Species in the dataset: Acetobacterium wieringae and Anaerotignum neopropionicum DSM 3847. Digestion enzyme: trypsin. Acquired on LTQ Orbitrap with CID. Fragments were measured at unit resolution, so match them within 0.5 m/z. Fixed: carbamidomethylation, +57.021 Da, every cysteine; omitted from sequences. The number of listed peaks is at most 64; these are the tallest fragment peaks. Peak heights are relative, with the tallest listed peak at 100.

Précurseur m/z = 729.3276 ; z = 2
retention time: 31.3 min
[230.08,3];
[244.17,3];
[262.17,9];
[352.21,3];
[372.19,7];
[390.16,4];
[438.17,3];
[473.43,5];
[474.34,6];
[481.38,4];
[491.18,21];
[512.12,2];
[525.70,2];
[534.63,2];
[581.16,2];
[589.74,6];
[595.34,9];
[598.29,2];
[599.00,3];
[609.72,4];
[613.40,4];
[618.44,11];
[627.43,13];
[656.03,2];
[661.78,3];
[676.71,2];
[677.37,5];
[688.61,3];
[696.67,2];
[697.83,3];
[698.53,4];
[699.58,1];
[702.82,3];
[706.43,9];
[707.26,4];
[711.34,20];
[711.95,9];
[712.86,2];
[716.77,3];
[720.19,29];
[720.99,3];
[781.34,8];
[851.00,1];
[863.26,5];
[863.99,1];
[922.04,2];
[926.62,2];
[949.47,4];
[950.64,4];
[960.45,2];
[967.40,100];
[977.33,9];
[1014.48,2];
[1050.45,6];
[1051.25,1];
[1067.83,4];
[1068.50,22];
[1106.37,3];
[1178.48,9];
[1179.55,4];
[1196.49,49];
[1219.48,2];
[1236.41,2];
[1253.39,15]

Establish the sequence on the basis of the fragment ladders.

A precursor at m/z 729.3276 with charge 2+ means a neutral mass of 1456.641 Da.

y series, read from the C-terminus, beginning at water plus a proton (19.018):
y2 262.17: +243.15 = possibly D + K/Q, or E + N, or G + W, or R + S
y3 390.16: +127.99 = K/Q
y4 491.18: +101.02 = T
y5 677.37: +186.19 = W
y(n) 863.26: +185.89 = possibly W, or A + D, or E + G, or S + V
y(n) 977.33: +114.07 = N
y(n) 1106.37: +129.04 = E
y(n) 1219.48: +113.11 = L/I
Intact peptide (MH+) less the final y ion: 238.17 = possibly H + T

b series | from N-terminus | start H+ (1.007):
b(n) 352.21: +351.20 = an unresolved gap
b(n) 481.38: +129.17 = E
b(n) 595.34: +113.96 = N
b(n) 781.34: +186.00 = possibly W, or A + D, or E + G, or S + V
b(n) 967.40: +186.06 = W
b(n) 1068.50: +101.10 = T
b(n) 1196.49: +127.99 = K/Q
b(n) 1253.39: +56.90 = G
From: last b ion; to: whole peptide (MH+ - H2O); difference: 186.25 = W

The steps fix {238.17}LEN{186.00}WT(K/Q)GW, where a mass stands for residues that they leave open. I and L are not distinguished.

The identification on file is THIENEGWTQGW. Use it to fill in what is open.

- TH: calculated 238.107, observed 238.17
- EG: calculated 186.064, observed 186.00
Whole peptide: calculated 1456.637 Da, measured 1456.641.

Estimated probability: 99%
Ions assigned: 244.17 = y2-H2O | 262.17 = y2 | 352.21 = b3 | 372.19 = y3-H2O | 390.16 = y3 | 481.38 = b4 | 491.18 = y4 | 595.34 = b5 | 618.44 = b11-H2O++ | 627.43 = b11++ | 677.37 = y5 | 706.43 = b6-H2O | 720.19 = prec-H2O++ | 781.34 = b7 | 863.26 = y7 | 949.47 = b8-H2O | 960.45 = y8-NH3 | 967.40 = b8 | 977.33 = y8 | 1050.45 = b9-H2O | 1068.50 = b9 | 1106.37 = y9 | 1178.48 = b10-H2O | 1196.49 = b10 | 1219.48 = y10 | 1253.39 = b11